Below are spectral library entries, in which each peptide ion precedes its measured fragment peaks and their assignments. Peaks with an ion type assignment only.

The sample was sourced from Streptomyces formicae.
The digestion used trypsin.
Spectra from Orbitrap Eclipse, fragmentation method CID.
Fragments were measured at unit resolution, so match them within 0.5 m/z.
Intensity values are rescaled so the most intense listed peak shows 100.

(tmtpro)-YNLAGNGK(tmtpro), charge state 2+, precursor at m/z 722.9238
440.34 17 a1
451.31 24 y1
468.32 65 b1
508.43 42 y2
554.34 4 a2
582.36 31 b2
583.47 5 b2 13C
622.41 16 y3
667.45 18 a3
679.44 100 y4
680.40 13 y4 13C
695.44 95 b3
696.38 45 b3 13C
713.91 56 p-18(2+)
733.46 5 y5-17
750.46 72 y5
766.50 75 b4
767.52 8 b4 13C
806.43 5 b5-17
823.43 16 b5
824.61 4 b5 13C
863.51 21 y6
864.61 4 y6 13C
937.58 35 b6
977.67 77 y7
994.50 10 b7
Confidence in the match: 0.99

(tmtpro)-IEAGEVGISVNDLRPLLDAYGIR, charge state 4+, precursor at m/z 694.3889
288.25 3 y2
345.19 4 y3
418.26 5 b1
508.28 9 y4
509.29 16 y9(2+)
537.48 61 b8(2+)
547.30 11 b2
579.36 16 y5
618.34 8 b3
624.77 16 y17(3+)
643.90 15 y11(2+)
675.41 10 b4
758.42 46 y13(2+)
804.47 63 b5
807.54 7 y7
807.96 49 y14(2+)
851.49 77 y15(2+)
879.52 32 b14(2+)
903.54 16 b6
904.46 3 b6 13C
908.04 33 y16(2+)
936.50 100 y17(2+)
960.60 39 b7
961.48 15 b7 13C
1017.58 65 y9
1018.60 28 y9 13C
Confidence in the match: 0.99

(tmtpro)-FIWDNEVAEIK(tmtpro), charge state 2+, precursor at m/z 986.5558
424.26 11 a1
451.32 65 y1
564.38 50 y2
565.33 55 b2
566.41 6 b2 13C
675.37 6 y3-18
693.46 30 y3
723.42 6 a3
751.46 28 b3
764.51 68 y4
765.44 4 y4 13C
846.46 7 y5-17
863.61 36 y5
864.57 6 y5 13C
866.52 93 b4
867.44 15 b4 13C
963.61 13 b5-17
964.43 8 b5-17 13C
992.58 7 y6
1088.71 5 y7-18
1106.65 100 y7
1107.60 10 y7 13C
1109.58 56 b6
1110.47 8 b6 13C
1208.59 68 b7
1221.69 38 y8
1222.75 7 y8 13C
1279.65 49 b8
1280.47 8 b8 13C
1389.67 6 y9-18
1407.73 89 y9
1408.71 90 b9
1409.76 16 b9 13C
1493.77 4 a10
1520.80 52 y10
1521.73 89 b10
1522.68 13 b10 13C
Confidence in the match: 0.99